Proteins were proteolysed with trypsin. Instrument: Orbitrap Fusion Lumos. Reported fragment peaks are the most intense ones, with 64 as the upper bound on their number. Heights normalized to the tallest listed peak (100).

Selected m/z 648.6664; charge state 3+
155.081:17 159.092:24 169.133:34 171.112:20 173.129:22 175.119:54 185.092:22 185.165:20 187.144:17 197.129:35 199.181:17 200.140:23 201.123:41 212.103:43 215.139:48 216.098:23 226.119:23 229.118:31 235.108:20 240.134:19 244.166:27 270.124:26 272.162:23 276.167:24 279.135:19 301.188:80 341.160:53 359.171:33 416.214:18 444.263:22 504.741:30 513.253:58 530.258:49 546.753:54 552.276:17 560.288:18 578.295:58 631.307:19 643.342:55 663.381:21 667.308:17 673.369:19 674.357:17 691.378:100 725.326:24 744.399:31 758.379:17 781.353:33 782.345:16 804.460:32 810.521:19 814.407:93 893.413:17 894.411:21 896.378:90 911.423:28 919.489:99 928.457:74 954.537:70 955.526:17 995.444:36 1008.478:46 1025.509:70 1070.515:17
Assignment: KTQSFVLDPNGNLNDGPK (near certain)
Modified residues: none
Precursor mass error: +1.3 ppm
Bond coverage: 10 of 17
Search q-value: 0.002
Residues whose order the peaks leave open: K1-V6, G11-N12, P17-K18
Identified fragments: {"y2": 244.166, "y3": 301.188, "y4": 416.214, "y5": 530.258, "y6": 643.342, "y8": 814.407, "y9": 928.457, "y10": 1025.509, "y10^2": 513.253, "b6": 691.378, "b7": 804.460, "b8": 919.489, "y9-17": 911.423, "y10-17": 1008.478, "y10-17^2": 504.741, "b6-18": 673.369, "b6-17": 674.357, "a6": 663.381}